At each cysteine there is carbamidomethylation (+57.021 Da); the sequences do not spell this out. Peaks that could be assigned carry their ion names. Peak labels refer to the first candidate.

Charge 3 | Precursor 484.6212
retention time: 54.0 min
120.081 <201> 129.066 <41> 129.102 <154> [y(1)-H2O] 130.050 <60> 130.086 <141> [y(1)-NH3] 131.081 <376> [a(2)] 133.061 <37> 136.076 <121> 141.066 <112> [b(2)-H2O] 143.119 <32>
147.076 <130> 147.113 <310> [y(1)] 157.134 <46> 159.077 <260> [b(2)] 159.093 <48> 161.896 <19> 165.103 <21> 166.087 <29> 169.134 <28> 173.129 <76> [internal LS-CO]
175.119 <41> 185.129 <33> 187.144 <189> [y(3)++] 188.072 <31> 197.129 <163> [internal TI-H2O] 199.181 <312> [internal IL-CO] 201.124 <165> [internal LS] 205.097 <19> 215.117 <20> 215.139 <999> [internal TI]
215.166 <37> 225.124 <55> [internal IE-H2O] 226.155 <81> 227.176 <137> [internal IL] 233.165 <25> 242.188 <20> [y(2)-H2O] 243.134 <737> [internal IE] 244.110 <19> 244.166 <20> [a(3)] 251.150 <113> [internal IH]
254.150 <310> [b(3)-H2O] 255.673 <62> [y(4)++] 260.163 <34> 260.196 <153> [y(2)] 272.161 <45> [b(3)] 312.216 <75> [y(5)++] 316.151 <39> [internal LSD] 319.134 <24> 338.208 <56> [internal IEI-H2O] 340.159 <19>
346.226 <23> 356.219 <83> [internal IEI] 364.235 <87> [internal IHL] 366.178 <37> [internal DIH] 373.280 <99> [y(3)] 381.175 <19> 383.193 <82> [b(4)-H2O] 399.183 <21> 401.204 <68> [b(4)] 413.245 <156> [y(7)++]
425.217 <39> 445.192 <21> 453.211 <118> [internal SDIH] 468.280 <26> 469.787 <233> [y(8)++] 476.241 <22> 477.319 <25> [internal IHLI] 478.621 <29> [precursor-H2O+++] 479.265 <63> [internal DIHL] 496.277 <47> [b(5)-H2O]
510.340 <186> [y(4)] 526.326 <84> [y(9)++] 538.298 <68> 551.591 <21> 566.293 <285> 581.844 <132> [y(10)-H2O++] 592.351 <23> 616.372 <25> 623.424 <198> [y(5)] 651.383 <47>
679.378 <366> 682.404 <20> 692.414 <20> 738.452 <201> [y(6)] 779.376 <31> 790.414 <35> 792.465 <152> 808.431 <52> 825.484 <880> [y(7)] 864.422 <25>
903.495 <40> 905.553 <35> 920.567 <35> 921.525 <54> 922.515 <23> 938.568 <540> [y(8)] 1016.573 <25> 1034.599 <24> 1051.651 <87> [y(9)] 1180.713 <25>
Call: GTIEILSDIHLIK (prob. 99%)
Modifications: none
Elemental formula: C66H114N16O20
Share of listed intensity explained: 75%
Bonds covered: 11 of 12
Order not shown by the fragments: G1-T2

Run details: Cysts and early stolons lysed, reduced/alkylated, proteolytically digested and cleaned up; label-free LC-MS/MS on an Orbitrap instrument; data processed in Proteome Discoverer. The sample: organism: Turritopsis sp; material: cyst; treatment: mechanical injury. The proteins underwent trypsin digestion. Spectra were acquired by HCD fragmentation; the instrument was LTQ Orbitrap.